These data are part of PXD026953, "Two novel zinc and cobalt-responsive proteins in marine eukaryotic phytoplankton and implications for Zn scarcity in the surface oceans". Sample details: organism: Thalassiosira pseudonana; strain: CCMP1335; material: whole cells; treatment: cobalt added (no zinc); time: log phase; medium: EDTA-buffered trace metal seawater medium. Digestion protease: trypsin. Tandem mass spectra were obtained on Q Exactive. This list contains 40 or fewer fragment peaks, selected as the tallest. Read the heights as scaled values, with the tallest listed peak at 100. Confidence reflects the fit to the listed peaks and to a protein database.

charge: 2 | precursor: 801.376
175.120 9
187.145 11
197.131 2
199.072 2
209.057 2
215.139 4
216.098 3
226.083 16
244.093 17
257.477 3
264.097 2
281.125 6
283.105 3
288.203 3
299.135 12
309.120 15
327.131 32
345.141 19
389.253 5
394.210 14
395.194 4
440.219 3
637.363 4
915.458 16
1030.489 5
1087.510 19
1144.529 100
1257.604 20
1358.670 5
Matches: {"ENTIGGDDYTFTLR": "99%"}
Mods: none
Elemental formula: C69H104N18O26
Share of listed intensity explained: 82%
Bonds covered: 10 of 13
Protein match: Solute-binding protein family 5 domain-containing protein (THAPSDRAFT_bd938, B8LEL7)
Observed mass: 1600.737 Da
Peak labels: y1 175.120, y2 288.203, y3 389.253, y5 637.363, y7 915.458, y8 1030.489, y9 1087.510, y10 1144.529, y11 1257.604, y12 1358.670, b2 244.093, b3 345.141, b2-H2O 226.083, b3-H2O 327.131, b4-H2O 440.219, a2 216.098, int(TI-CO) 187.145, int(TI) 215.139